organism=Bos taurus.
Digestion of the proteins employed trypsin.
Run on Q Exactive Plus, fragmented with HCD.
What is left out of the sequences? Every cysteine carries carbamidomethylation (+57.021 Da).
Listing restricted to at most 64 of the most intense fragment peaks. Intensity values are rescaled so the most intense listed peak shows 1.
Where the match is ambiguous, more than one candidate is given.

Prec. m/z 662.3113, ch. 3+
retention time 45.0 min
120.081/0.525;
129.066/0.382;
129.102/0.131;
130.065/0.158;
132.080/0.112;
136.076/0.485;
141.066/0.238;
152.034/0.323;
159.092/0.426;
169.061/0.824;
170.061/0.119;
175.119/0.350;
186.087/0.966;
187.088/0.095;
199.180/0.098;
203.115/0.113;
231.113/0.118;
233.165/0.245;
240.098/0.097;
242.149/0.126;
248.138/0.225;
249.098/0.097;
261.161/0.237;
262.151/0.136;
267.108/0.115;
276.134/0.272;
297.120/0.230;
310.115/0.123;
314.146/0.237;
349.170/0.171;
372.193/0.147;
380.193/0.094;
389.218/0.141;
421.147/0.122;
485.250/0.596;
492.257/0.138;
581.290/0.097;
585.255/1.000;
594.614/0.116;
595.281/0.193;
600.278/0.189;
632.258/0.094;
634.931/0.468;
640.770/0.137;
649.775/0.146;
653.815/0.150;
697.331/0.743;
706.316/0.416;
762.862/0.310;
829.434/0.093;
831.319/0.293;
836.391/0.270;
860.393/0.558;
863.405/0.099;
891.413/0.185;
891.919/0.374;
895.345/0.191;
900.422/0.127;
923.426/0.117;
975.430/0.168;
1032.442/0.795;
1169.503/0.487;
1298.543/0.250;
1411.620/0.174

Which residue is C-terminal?
The residue is arginine (R).

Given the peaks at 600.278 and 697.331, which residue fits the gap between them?
The step is 97.053; proline (P) has residue mass 97.053 and matches it.

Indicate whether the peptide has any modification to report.
None.

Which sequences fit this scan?
GQQFILEHGDYPDFYR, very high

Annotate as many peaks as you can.
  175.119 y1
  485.250 y3
  600.278 y4
  697.331 y5
  349.170 y5++
  860.393 y6
  975.430 y7
  1032.442 y8
  1169.503 y9
  585.255 y9++
  1298.543 y10
  649.775 y10++
  1411.620 y11
  706.316 y11++
  762.862 y12++
  836.391 y13++
  900.422 y14++
  186.087 b2
  314.146 b3
  640.770 y10-H2O++
  891.413 y14-H2O++
  169.061 b2-NH3
  297.120 b3-NH3
  233.165 FI-CO internal
  248.138 QF-CO internal
  249.098 EH-H2O internal
  261.161 FI internal
  267.108 EH internal
  276.134 QF internal
  310.115 HGD internal
  380.193 LEH internal
  389.218 QFI internal
  120.081 imm. F
  136.076 imm. Y
  891.919 y14-H2O++ 13C

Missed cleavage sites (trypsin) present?
It has none.

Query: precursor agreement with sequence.
With a calculated m/z of 662.3111, the error comes to +0.3 ppm.